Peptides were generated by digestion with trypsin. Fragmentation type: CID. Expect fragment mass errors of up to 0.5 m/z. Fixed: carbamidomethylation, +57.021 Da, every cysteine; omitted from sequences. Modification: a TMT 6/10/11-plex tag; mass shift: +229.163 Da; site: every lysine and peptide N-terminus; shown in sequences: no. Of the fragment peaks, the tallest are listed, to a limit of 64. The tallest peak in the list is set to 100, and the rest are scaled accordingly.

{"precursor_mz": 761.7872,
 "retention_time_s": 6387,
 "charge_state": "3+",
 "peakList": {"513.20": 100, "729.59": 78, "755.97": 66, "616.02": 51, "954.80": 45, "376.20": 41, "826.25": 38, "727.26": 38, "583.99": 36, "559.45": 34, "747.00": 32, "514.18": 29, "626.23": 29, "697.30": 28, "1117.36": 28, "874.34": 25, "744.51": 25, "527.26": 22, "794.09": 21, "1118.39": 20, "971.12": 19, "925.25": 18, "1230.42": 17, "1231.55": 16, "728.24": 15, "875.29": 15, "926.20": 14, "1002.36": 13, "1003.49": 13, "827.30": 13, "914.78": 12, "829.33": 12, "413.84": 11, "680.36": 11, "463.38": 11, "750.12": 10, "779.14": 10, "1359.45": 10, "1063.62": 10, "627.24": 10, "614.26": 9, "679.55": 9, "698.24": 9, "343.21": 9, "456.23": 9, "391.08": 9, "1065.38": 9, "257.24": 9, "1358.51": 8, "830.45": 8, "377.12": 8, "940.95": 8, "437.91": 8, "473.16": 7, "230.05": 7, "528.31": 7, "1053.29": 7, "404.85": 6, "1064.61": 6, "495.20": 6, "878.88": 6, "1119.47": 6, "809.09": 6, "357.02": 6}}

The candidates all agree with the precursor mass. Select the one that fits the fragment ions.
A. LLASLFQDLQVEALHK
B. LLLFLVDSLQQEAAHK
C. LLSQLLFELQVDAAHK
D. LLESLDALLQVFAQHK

Option A. b and y ions matched to peaks: 26 for A, 11 for B, 10 for C and 10 for D.

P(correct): 99%
Annotated peaks: 257.24 y2++ | 343.21 b1+ | 376.20 y1+ | 377.12 y1+ isotope | 413.84 y5++ | 456.23 b2+ | 463.38 y6++ | 495.20 y2-H2O+ | 513.20 y2+ | 514.18 y2+ isotope | 527.26 b3+ | 528.31 b3+ isotope | 559.45 b8++ | 583.99 y8++ | 614.26 b4+ | 616.02 b9++ | 626.23 y3+ | 627.24 y3+ isotope | 679.55 b10++ | 697.30 y4+ | 698.24 y4+ isotope | 727.26 b5+ | 728.24 b5+ isotope | 729.59 b11++ | 755.97 parent-H2O+++ | 779.14 y11++ | 794.09 b12++ | 826.25 y5+ | 827.30 y5+ isotope | 829.33 b13++ | 874.34 b6+ | 875.29 b6+ isotope | 878.88 y13++ | 914.78 y14++ | 925.25 y6+ | 954.80 b15++ | 971.12 y15++ | 1002.36 b7+ | 1053.29 y7+ | 1117.36 b8+ | 1118.39 b8+ isotope | 1230.42 b9+ | 1358.51 b10+